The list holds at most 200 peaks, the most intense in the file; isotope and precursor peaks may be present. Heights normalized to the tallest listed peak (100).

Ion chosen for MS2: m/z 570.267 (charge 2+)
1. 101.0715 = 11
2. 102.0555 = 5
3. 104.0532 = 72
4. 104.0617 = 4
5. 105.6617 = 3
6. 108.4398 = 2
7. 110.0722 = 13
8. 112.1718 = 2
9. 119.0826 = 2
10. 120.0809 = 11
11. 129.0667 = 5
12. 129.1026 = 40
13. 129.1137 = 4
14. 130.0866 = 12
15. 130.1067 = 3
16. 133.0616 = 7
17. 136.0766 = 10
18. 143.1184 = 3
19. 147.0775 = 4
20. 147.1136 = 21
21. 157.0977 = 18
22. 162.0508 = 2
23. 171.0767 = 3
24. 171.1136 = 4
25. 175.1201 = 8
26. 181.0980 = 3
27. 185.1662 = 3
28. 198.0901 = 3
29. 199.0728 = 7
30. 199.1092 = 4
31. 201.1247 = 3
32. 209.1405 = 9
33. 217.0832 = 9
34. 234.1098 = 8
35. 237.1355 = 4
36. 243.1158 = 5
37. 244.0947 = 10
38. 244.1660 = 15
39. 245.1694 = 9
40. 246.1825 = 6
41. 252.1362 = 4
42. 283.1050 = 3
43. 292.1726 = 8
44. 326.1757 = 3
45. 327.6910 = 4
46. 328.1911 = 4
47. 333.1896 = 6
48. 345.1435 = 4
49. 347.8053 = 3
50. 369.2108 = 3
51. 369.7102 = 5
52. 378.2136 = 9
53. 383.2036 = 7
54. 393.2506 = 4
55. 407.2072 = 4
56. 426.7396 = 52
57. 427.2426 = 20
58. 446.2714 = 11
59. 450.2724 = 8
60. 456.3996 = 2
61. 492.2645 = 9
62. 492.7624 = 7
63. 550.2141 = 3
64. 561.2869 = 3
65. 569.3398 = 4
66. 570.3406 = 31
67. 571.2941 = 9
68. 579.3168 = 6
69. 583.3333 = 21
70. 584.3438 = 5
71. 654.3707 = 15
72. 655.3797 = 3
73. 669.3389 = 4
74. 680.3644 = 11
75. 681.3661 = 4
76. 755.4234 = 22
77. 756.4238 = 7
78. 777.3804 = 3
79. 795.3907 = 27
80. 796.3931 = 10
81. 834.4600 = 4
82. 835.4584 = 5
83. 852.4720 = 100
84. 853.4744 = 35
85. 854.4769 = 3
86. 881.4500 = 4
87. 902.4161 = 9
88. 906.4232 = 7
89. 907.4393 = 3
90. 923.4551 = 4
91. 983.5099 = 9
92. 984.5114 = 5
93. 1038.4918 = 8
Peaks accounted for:
ion	m/z
y1	147.1136
y2	246.1825
y3	393.2506
y4	450.2724
y5	579.3168
y6	680.3644
y7	795.3907
y8	923.4551
y9	1038.4918
b2	217.0832
b3	345.1435
y1-H2O	129.1026
y1-NH3	130.0866
y7-H2O	777.3804
y8-NH3	906.4232
b2-H2O	199.0728
imm. Q	101.0715
imm. E	102.0555
imm. F	120.0809
y1-H2O 13C	130.1067
y6 13C	681.3661
y7 13C	796.3931
Peptide: TN(deam)QDTEGFVK
Estimated probability: 0.99
Chemical formula: C48H74N12O20
Calculated mass: 1138.5142 Da
Bonds covered: 9 of 9
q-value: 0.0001
Organism: Saccharomyces cerevisiae
Order taken from the database: none

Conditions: Biological source: Saccharomyces cerevisiae. Percoll-gradient purified mitochondria from YPGlyA-grown cells, guanidine lysis, acetone precipitation, tryptic digestion; Evosep One with Orbitrap Exploris 480, DDA positive mode; searches include phosphoadenosine (HKSTY) and phosphorylation variable modifications. Sample conditions: material: mitochondria; genotype: wild type; method: Orbitrap Exploris 480, DDA positive mode. Proteins were cut into peptides with trypsin. Tandem mass spectra were obtained by HCD.